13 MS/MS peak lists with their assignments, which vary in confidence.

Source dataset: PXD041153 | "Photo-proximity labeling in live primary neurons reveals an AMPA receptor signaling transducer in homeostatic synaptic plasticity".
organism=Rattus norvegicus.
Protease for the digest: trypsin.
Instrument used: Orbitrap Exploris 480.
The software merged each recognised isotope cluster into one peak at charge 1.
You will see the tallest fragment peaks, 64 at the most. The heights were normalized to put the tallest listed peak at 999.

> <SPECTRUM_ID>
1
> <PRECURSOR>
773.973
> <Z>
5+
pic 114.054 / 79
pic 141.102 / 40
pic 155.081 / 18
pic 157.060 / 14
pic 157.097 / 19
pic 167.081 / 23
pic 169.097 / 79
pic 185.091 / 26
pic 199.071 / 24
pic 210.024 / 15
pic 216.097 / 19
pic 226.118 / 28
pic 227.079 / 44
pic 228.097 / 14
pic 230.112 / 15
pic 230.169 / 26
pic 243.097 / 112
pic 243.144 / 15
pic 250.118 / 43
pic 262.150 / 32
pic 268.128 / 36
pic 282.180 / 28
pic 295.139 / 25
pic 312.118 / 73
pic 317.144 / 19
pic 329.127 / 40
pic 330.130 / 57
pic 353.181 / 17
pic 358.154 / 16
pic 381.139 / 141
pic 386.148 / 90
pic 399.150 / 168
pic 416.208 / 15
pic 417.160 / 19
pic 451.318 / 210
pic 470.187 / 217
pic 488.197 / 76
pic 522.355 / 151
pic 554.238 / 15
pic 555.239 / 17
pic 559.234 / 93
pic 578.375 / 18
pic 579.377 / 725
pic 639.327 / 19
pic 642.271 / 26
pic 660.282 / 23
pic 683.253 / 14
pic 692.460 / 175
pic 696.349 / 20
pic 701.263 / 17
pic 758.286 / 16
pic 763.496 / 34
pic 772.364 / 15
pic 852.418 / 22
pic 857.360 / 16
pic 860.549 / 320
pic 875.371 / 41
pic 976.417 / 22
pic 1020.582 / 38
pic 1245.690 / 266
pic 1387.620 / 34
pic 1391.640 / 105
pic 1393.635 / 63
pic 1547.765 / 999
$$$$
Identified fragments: y1 at 451.318; y2 at 522.355; y3 at 579.377; y4 at 692.460; y5 at 763.496; y6 at 860.549; y7 at 1020.582; y10 at 1245.690; b1 at 114.054; b2 at 243.097; b3 at 330.130; b4 at 417.160; b5 at 488.197; b6 at 559.234; b7 at 660.282; b9 at 875.371; b3-H2O at 312.118; b4-H2O at 399.150; b5-H2O at 470.187; b7-H2O at 642.271; b9-H2O at 857.360; internal-PA-CO at 141.102; internal-PG at 155.081; internal-SP-CO at 157.097; internal-SP-H2O at 167.081; internal-PA at 169.097; internal-SP at 185.091; internal-QS at 216.097; internal-PGA at 226.118; internal-TQ at 230.112; internal-PAL at 282.180; internal-TQS at 317.144; internal-AC[Carbamidomethyl]P at 329.127; internal-PGAC[Carbamidomethyl] at 386.148; internal-PGAC[Carbamidomethyl]PA at 554.238
Top candidate: [Acetyl]-AESSAATQSPSVSSSSSGAEPSTLGGGGGSPGAC[Carbamidomethyl]PALGAK[TMTpro]
Chance of being right: 90%

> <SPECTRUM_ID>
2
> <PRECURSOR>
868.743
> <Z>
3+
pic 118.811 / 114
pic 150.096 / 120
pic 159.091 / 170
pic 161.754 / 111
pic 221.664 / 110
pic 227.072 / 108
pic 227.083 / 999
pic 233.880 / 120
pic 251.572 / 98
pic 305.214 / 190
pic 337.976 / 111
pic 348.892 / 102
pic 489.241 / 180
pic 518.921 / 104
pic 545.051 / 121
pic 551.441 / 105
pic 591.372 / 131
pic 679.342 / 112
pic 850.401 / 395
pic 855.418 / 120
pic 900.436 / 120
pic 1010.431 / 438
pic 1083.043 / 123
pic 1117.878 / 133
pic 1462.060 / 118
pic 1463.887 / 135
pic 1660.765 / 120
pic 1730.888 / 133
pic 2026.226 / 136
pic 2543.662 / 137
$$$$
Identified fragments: y5 at 900.436; b3 at 679.342; b5 at 850.401; b6 at 1010.431; immonium W at 159.091; cleaved tag at 305.214
Top candidate: [TMTpro]-NMEGNC[Carbamidomethyl]PPSWNIDSSC[Carbamidomethyl]K[TMTpro]
Chance of being right: 90%

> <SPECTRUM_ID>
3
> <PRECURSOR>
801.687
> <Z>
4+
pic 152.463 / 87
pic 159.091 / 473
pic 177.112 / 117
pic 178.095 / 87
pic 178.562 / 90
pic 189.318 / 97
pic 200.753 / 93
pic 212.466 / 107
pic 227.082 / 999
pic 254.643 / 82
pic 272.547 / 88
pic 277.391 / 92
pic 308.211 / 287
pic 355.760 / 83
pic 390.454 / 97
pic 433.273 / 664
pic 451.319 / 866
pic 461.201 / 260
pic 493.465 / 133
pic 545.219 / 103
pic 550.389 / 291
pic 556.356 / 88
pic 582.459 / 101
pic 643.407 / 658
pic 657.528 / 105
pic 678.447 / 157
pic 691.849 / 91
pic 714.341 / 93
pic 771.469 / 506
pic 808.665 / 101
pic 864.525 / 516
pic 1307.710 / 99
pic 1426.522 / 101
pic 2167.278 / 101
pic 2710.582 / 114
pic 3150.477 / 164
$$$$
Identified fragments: y1 at 451.319; y2 at 550.389; y3 at 678.447; y4 at 864.525; b1 at 433.273; b3 at 643.407; b4 at 771.469; internal-PFTD at 461.201; immonium W at 159.091
Top candidate: [TMTpro]-QPIQITM[Oxidation]PFTDIGTFETVWQVK[TMTpro]
Chance of being right: 90%

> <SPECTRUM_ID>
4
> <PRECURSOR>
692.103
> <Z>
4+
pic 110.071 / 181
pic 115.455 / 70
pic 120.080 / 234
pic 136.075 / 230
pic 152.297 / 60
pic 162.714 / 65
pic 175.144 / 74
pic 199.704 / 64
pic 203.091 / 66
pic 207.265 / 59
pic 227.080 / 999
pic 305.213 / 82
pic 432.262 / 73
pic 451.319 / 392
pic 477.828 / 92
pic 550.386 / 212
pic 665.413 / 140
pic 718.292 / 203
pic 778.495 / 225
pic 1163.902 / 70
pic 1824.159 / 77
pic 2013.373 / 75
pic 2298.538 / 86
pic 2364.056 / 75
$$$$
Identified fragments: y1 at 451.319; y2 at 550.386; y3 at 665.413; y4 at 778.495; immonium Y at 136.075; cleaved tag at 305.213
Top candidate: [TMTpro]-C[Carbamidomethyl]EM[Oxidation]EQQSQEYQILLDVK[TMTpro]
Chance of being right: 90%

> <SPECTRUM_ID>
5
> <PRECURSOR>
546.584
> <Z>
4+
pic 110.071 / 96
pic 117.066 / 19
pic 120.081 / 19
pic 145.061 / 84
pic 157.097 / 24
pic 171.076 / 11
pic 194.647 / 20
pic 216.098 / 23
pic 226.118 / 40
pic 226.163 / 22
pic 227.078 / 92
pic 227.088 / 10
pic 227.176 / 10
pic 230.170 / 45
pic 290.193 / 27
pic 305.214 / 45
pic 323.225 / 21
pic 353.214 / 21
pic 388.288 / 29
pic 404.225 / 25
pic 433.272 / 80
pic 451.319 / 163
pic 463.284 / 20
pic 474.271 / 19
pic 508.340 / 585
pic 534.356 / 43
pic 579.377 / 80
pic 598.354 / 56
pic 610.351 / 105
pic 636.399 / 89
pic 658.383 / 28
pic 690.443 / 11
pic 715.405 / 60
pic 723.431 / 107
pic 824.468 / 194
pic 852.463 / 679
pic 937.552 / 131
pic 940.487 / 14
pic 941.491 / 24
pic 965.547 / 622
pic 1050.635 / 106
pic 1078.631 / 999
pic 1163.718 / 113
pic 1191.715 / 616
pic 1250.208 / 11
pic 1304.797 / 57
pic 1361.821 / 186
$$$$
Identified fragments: y1 at 451.319; y1(2+) at 226.163; y2 at 508.340; y3 at 579.377; y3(2+) at 290.193; y4 at 636.399; y5 at 723.431; b1 at 433.272; b3 at 658.383; b4 at 715.405; b5 at 852.463; b6 at 965.547; b7 at 1078.631; b8 at 1191.715; b9 at 1304.797; b10 at 1361.821; y5-H2O(2+) at 353.214; b6-H2O(2+) at 474.271; a5 at 824.468; a6 at 937.552; a7 at 1050.635; a8 at 1163.718; internal-SG-CO at 117.066; internal-SG at 145.061; internal-GV at 157.097; internal-SGA at 216.098; internal-PQ at 226.118; internal-LL at 227.176; immonium H at 110.071; cleaved tag at 305.214
Top candidate: [TMTpro]-QPQGHLLLIGVSGAGK[TMTpro]
Chance of being right: 99%

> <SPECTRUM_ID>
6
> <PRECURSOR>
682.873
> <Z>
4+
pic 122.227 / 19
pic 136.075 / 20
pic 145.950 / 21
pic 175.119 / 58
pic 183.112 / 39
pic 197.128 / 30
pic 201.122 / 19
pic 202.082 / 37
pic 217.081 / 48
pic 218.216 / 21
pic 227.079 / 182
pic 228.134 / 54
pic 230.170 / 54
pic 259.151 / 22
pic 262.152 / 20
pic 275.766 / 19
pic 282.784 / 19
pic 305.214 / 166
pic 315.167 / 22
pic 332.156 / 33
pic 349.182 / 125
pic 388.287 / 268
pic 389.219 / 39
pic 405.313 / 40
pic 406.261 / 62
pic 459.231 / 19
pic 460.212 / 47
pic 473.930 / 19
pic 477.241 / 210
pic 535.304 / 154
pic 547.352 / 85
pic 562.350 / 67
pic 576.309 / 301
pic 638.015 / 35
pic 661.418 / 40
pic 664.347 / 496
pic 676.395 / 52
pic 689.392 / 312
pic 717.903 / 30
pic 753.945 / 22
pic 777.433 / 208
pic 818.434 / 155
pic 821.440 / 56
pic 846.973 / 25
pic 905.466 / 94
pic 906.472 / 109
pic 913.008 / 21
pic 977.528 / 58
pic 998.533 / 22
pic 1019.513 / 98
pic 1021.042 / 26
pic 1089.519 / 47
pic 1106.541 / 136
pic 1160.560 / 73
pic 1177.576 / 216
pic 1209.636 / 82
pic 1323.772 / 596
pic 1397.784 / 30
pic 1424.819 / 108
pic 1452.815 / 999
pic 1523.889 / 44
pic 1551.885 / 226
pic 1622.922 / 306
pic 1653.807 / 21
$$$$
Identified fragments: y1 at 175.119; y2 at 262.152; y3 at 349.182; y4 at 477.241; y5 at 576.309; y6 at 689.392; y7 at 818.434; y8 at 905.466; y9 at 1019.513; y10 at 1106.541; y11 at 1177.576; b1 at 406.261; b2 at 535.304; b3 at 664.347; b4 at 777.433; b6 at 1323.772; b7 at 1452.815; b8 at 1551.885; b9 at 1622.922; y3-NH3 at 332.156; y4-H2O at 459.231; y4-NH3 at 460.212; y10-NH3 at 1089.519; y11-NH3 at 1160.560; b7-H2O(2+) at 717.903; b10-NH3(2+) at 846.973; a7 at 1424.819; a8 at 1523.889; internal-SN at 202.082; internal-SE at 217.081; internal-LN at 228.134; internal-VQS at 315.167; internal-NK[TMTpro] at 547.352; internal-K[TMTpro]E at 562.350; internal-K[TMTpro]EV at 661.418; internal-NK[TMTpro]E at 676.395; cleaved tag at 305.214
Top candidate: [TMTpro]-TEELNK[TMTpro]EVASNSELVQSSR
Chance of being right: 99%

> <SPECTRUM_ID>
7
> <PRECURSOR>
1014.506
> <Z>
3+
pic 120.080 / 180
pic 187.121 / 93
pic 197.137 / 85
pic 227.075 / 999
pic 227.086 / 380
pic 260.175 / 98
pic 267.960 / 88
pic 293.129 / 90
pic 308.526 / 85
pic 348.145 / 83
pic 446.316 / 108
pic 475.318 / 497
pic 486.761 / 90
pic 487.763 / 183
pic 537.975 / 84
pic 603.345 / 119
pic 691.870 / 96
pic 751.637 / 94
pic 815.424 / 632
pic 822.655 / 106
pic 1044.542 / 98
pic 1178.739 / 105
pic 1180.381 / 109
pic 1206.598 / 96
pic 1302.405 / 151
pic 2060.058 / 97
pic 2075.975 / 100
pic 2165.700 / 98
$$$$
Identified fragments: y5 at 603.345; y7 at 815.424; y10 at 1206.598; b2 at 475.318; immonium F at 120.080
Top candidate: [TMTpro]-GLPSNNSLDFLDEEYEVPDLDVTR
Chance of being right: 60%
Other possibilities: something unlisted, probability 40%

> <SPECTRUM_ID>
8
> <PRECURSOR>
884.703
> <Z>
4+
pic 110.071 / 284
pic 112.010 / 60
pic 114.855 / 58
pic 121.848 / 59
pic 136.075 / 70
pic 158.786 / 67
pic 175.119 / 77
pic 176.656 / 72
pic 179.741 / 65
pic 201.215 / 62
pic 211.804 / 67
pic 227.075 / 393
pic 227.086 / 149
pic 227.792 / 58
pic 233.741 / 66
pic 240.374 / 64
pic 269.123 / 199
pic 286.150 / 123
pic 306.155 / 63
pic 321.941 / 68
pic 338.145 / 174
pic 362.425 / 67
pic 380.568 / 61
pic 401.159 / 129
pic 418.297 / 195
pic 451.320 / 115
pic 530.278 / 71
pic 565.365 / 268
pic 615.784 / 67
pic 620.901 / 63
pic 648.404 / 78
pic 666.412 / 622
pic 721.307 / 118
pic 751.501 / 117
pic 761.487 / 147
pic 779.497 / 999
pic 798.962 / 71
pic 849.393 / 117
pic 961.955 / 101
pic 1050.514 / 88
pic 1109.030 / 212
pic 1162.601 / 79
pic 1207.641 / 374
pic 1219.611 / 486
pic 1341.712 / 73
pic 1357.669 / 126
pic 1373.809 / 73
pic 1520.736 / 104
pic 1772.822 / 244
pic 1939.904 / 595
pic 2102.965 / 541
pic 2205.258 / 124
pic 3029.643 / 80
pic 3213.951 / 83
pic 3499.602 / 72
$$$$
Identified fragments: y1 at 175.119; y7 at 849.393; y10 at 1162.601; y11 at 1219.611; y17 at 1939.904; y18 at 2102.965; b1 at 418.297; b2 at 565.365; b3 at 666.412; b4 at 779.497; b8 at 1207.641; y2-H2O at 286.150; b3-H2O at 648.404; b4-H2O at 761.487; a4 at 751.501; internal-PGN at 269.123; internal-PAH at 306.155; internal-PAHDYH at 721.307; immonium H at 110.071; immonium Y at 136.075
Top candidate: [TMTpro]-IFTLPGNC[Carbamidomethyl]LIYPAHDYHGLTVSTVEEER
Chance of being right: 90%

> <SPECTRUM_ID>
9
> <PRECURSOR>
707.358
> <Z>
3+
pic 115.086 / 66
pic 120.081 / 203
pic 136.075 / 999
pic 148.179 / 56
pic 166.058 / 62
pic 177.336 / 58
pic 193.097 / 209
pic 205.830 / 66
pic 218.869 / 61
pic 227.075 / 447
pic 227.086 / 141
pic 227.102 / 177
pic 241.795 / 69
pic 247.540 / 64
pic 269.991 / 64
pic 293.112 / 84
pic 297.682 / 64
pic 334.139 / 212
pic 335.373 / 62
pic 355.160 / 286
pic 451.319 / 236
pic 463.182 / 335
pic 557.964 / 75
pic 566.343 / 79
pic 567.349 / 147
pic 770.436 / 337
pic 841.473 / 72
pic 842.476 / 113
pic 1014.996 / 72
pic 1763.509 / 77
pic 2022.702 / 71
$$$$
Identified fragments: y1 at 451.319; y2 at 566.343; y4 at 770.436; y5 at 841.473; b3 at 334.139; b4 at 463.182; internal-PE at 227.102; internal-YE at 293.112; internal-PEQ at 355.160; immonium F at 120.081; immonium Y at 136.075
Top candidate: [Acetyl]-AGYEYVSPEQLAGFDK[TMTpro]
Chance of being right: 90%

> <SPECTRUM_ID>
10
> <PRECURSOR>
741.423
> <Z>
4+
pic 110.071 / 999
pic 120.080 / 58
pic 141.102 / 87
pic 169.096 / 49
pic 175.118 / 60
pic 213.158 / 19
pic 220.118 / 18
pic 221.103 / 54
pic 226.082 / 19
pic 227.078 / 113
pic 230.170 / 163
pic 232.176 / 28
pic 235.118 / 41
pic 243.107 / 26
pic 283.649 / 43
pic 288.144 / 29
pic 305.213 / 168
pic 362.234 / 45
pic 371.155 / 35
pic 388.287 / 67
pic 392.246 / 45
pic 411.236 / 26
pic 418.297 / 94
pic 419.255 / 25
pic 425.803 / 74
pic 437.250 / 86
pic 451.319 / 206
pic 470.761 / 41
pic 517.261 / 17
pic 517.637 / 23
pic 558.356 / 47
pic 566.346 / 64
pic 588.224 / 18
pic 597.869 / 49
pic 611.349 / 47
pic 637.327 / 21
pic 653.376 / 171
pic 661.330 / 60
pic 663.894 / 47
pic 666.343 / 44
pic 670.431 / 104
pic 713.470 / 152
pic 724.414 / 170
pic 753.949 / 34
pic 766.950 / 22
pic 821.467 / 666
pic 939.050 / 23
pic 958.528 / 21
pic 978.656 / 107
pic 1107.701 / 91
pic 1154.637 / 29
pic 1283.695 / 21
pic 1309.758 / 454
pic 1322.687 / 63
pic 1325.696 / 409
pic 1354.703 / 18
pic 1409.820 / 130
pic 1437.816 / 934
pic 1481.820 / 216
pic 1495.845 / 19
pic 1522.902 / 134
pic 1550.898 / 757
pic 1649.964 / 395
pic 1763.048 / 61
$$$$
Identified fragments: y1 at 451.319; y2 at 566.346; y3 at 653.376; y4 at 724.414; y5 at 821.467; y5(2+) at 411.236; y6 at 958.528; b1 at 418.297; b2(2+) at 425.803; b3 at 978.656; b4 at 1107.701; b5(2+) at 597.869; b6 at 1309.758; b7 at 1437.816; b8 at 1550.898; b9 at 1649.964; b10 at 1763.048; b11(2+) at 939.050; y6-H2O(2+) at 470.761; b8-H2O(2+) at 766.950; a7 at 1409.820; a8 at 1522.902; internal-PA-CO at 141.102; internal-PA at 169.096; internal-LV at 213.158; internal-HP at 235.118; internal-NQ at 243.107; internal-PASD at 371.155; immonium H at 110.071; cleaved tag at 305.213
Top candidate: [TMTpro]-LK[TMTpro]QESDQLVLNQHPASDK[TMTpro]
Chance of being right: 99%

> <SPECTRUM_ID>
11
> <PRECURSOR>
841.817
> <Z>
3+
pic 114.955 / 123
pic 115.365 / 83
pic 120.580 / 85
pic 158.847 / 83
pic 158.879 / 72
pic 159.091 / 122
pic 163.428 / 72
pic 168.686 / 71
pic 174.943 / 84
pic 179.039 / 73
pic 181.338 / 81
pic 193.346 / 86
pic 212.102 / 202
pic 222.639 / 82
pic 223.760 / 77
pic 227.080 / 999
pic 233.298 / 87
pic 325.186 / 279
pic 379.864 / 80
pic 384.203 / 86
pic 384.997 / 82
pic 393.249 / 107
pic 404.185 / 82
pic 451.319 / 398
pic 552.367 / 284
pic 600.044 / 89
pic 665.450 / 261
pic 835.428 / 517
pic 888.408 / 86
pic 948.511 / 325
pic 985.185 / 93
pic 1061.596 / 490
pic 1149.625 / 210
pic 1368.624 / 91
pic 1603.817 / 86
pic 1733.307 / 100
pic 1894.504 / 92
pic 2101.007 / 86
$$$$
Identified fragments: y1 at 451.319; y2 at 552.367; y3 at 665.450; b5 at 835.428; b6 at 948.511; b7 at 1061.596; internal-PNL at 325.186
Top candidate: [TMTpro]-GMIDNLLSPNLIDSALTK[TMTpro]
Chance of being right: 90%

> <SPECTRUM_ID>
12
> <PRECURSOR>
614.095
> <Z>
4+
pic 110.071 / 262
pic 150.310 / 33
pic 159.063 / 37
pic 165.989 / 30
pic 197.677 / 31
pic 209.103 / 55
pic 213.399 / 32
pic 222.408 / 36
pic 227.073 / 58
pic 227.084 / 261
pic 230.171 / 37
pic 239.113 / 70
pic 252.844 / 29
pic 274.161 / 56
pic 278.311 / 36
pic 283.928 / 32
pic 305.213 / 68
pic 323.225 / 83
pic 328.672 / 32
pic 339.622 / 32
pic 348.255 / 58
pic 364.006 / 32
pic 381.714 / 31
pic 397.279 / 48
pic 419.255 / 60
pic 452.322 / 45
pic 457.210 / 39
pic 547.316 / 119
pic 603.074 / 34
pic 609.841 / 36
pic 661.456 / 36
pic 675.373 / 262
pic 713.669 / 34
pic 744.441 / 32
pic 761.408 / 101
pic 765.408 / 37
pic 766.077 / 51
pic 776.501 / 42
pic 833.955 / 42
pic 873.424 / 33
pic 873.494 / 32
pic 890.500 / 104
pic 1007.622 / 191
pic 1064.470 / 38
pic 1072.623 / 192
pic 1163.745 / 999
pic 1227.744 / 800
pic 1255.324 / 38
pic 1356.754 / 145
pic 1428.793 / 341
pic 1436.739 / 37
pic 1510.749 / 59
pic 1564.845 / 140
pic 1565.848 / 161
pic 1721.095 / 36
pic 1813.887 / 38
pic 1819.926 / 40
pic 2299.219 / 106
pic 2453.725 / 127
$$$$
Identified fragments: y9 at 1356.754; y11 at 1564.845; b1 at 419.255; b2 at 547.316; b3 at 675.373; prec-NH3(4+) at 609.841; immonium H at 110.071; cleaved tag at 305.213; y11+i at 1565.848
Top candidate: [TMTpro]-NQQITHANNTVSSFK[TMTpro]R
Chance of being right: 90%

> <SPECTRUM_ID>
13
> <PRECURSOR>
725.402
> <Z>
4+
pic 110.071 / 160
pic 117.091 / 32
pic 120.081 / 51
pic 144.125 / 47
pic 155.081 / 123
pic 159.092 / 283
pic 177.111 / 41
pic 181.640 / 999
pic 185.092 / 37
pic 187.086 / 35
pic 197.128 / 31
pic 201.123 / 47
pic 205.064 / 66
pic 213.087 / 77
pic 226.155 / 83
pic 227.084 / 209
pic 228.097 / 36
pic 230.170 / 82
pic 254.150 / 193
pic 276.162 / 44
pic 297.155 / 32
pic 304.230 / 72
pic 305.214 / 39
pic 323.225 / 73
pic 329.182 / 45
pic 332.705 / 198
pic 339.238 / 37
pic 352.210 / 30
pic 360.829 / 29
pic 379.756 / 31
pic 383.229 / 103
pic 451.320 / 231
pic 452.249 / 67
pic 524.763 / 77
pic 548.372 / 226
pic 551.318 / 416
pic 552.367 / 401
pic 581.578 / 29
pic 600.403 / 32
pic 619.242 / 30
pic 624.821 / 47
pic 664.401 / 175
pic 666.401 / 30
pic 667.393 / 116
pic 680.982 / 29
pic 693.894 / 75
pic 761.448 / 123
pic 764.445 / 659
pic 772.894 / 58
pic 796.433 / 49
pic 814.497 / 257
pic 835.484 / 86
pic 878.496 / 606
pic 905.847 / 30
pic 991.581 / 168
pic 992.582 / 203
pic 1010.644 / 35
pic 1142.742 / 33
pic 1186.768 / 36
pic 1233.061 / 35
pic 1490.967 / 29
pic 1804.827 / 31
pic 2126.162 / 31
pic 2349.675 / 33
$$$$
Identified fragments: y1 at 451.320; y2 at 552.367; y3 at 667.393; y4 at 764.445; y5 at 835.484; b1 at 452.249; b2 at 551.318; b3 at 664.401; b5 at 878.496; b6 at 991.581; b3-CH4SO at 600.403; b5-CH4SO at 814.497; internal-PGV at 254.150; internal-INT at 329.182; cleaved tag at 305.214; b6+i at 992.582
Top candidate: [TMTpro]-M[Oxidation]VLVDLPGVINTVTSGM[Oxidation]APDTK[TMTpro]
Chance of being right: 90%